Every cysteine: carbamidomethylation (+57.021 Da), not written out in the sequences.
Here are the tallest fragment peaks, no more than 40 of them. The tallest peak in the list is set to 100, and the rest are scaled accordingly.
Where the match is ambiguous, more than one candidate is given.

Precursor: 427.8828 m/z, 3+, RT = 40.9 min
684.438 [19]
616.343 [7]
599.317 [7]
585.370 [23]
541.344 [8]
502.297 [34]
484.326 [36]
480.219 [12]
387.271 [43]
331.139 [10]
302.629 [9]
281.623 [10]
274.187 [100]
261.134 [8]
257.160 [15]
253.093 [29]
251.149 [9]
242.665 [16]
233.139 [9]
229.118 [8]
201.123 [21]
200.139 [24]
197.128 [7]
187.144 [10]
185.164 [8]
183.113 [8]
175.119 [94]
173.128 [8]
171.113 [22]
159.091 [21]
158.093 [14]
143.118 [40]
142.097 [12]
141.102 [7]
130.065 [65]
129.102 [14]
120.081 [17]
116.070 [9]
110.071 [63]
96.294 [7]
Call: NIHDWNDLVR
P(correct): 99%
Modifications: none; Formula: C56H84N18O17; Theoretical neutral mass: 1280.6262 Da; Matched intensity: 57%; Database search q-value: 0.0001; Protein match: Thiosulfate-binding protein (cysP, P16700); Residues: 133-142; Observed mass: 1280.627 Da
Fragment annotation:
684.438 [19] (unknown)
616.343 [7] (y5)
599.317 [7] (y5-NH3)
585.370 [23] (unknown)
541.344 [8] (unknown)
502.297 [34] (y4)
484.326 [36] (unknown)
480.219 [12] (b4)
387.271 [43] (y3)
331.139 [10] (unknown)
302.629 [9] (unknown)
281.623 [10] (unknown)
274.187 [100] (y2)
261.134 [8] (unknown)
257.160 [15] (y2-NH3)
253.093 [29] (HD internal)
251.149 [9] (IH internal)
242.665 [16] (unknown)
233.139 [9] (unknown)
229.118 [8] (DL internal)
201.123 [21] (DL-CO internal)
200.139 [24] (a2)
197.128 [7] (unknown)
187.144 [10] (unknown)
185.164 [8] (unknown)
183.113 [8] (unknown)
175.119 [94] (y1)
173.128 [8] (unknown)
171.113 [22] (unknown)
159.091 [21] (Imm-W)
158.093 [14] (y1-NH3)
143.118 [40] (unknown)
142.097 [12] (unknown)
141.102 [7] (unknown)
130.065 [65] (unknown)
129.102 [14] (unknown)
120.081 [17] (unknown)
116.070 [9] (unknown)
110.071 [63] (Imm-H)
96.294 [7] (unknown)

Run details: Sample species: Escherichia coli. Peptides were generated by digestion with trypsin. Fragmentation was carried out by HCD, with Q Exactive as the instrument.